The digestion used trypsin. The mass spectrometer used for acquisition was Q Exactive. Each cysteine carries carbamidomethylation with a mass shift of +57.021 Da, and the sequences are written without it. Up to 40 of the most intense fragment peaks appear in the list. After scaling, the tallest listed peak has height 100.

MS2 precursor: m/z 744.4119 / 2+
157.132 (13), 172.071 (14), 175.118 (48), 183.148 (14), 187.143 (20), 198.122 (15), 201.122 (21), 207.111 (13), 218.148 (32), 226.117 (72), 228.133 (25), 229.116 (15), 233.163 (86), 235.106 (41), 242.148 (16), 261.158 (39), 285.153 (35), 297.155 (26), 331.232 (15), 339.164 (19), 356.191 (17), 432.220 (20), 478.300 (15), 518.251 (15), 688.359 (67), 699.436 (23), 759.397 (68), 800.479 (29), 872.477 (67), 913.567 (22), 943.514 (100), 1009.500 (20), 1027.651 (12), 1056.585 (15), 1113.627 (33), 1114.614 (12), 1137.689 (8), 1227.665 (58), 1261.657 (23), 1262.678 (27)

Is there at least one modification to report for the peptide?
No modifications to list.

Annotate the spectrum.
175.118 y1, 518.251 y4, 688.359 y6, 759.397 y7, 872.477 y8, 943.514 y9, 1056.585 y10, 1113.627 y11, 1227.665 y12, 261.158 b2, 432.220 b4, 233.163 a2, 172.071 int. NG, 201.122 int. EV-CO, 228.133 int. IN, 229.116 int. EV, 242.148 int. GLA, 285.153 int. ING, 356.191 int. NGLA

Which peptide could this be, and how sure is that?
FINGLALAGIEVDR (very high)